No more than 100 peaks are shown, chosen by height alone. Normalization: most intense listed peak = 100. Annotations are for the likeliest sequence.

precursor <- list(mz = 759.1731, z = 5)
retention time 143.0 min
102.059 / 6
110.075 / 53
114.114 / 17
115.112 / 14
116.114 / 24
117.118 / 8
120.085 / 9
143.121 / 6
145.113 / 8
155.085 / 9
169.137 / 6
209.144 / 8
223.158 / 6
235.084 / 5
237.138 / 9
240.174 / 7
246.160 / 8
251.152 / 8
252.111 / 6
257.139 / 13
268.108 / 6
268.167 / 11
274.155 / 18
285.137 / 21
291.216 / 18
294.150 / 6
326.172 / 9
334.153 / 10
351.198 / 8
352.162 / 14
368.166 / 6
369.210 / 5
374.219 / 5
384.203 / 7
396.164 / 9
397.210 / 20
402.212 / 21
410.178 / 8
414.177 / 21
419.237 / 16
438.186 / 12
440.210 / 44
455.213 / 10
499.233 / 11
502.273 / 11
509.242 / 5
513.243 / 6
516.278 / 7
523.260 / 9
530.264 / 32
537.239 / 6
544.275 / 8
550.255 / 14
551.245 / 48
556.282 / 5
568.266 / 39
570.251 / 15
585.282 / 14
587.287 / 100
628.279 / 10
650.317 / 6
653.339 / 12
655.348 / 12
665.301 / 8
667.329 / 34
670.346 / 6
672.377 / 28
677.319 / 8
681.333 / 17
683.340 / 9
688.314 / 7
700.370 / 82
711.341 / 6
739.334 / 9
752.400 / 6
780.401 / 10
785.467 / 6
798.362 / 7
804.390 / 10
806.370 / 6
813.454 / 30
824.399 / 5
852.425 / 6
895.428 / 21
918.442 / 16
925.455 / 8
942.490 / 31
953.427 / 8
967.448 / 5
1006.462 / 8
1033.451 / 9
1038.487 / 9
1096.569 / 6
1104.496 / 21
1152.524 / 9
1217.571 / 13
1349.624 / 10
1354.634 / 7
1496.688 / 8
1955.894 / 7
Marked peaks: 291.216 y1, 440.210 y2, 568.266 y3, 667.329 y4, 804.390 y5, 918.442 y6, 1033.451 y7, 1104.496 y8, 1217.571 y9, 1354.634 y10, 1955.894 y15, 274.155 b1, 402.212 b2, 530.264 b3, 587.287 b4, 700.370 b5, 813.454 b6, 942.490 b7, 1096.569 b9, 550.255 y3-H2O, 551.245 y3-NH3, 650.317 y4-NH3, 384.203 b2-H2O, 513.243 b3-NH3, 570.251 b4-NH3, 683.340 b5-NH3, 925.455 b7-NH3, 246.160 a1, 374.219 a2, 502.273 a3, 672.377 a5, 396.164 int. EFH-H2O, 414.177 int. EFH, 455.213 int. PVEE, 544.275 int. PGIEF, 681.333 int. PGIEFH, 739.334 int. PVEEFH, 114.114 reporter ion, 115.112 reporter ion, 116.114 reporter ion, 117.118 reporter ion
Match: [iTRAQ4plex]-EQQGLLEPGIEFHVDPVEEFHLADNHVQC[Methylthio]K[iTRAQ4plex] [confident]
PTMs: an iTRAQ 4-plex tag on the N-terminus, methylthio (MMTS) blocking on C29 and an iTRAQ 4-plex tag on K30
Monoisotopic mass: 3790.8327 Da
Share of listed intensity explained: 60%
Cleavages seen: 19 of 29
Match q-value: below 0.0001
Neutral mass: 3790.829 Da
Order taken from the database: P8-G9, I10-D15, P16-F20

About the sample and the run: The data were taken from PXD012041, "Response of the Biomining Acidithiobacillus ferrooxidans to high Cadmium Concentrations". Source species: Acidithiobacillus ferrooxidans ATCC 53993. Sample conditions: strain: ATCC 53993; material: cells; itraq mix: control (114), adapted to 100 mM CdSO4 (115), 60 min shock in 75 mM CdSO4 (116). Protease for the digest: trypsin. Source instrument: TripleTOF 5600.